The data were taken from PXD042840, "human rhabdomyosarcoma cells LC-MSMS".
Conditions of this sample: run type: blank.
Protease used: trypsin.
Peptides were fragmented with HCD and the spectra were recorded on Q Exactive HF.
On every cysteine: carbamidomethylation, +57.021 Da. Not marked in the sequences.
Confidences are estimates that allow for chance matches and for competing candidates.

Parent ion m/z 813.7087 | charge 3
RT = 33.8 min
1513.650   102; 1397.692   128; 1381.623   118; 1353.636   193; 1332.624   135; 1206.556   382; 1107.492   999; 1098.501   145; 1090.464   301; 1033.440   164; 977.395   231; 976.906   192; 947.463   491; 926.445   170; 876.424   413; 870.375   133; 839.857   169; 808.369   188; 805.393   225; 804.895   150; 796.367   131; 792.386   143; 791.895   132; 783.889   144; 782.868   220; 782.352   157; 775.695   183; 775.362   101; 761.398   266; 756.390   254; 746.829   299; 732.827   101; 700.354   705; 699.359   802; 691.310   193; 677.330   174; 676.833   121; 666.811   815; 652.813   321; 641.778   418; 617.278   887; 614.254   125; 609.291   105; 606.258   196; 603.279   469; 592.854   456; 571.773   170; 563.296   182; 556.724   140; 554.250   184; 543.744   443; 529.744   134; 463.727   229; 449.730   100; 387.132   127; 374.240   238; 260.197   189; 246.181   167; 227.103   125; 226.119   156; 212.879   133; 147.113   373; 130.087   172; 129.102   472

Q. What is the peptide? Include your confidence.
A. DKYRHPECFVCADCNLNLK [99%]

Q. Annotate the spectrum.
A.
m/z 129.102: y1-H2O
m/z 130.087: y1-NH3
m/z 147.113: y1
m/z 226.119: b2-H2O
m/z 227.103: b2-NH3
m/z 260.197: y2
m/z 374.240: y3
m/z 387.132: int(PEC)
m/z 463.727: b7++
m/z 543.744: b8++
m/z 554.250: y9++
m/z 563.296: b4
m/z 617.278: b9++
m/z 666.811: b10++
m/z 700.354: b5
m/z 746.829: b11++
m/z 761.398: y6
m/z 775.362: y18+++
m/z 775.695: y18+++ iso1
m/z 782.352: b12++
m/z 839.857: b13++
m/z 870.375: y14++
m/z 876.424: y7
m/z 926.445: b7
m/z 947.463: y8
m/z 976.906: b15++
m/z 1033.440: b16++
m/z 1090.464: b17++
m/z 1098.501: y17++
m/z 1107.492: y9
m/z 1206.556: y10
m/z 1332.624: b10
m/z 1353.636: y11
m/z 1513.650: y12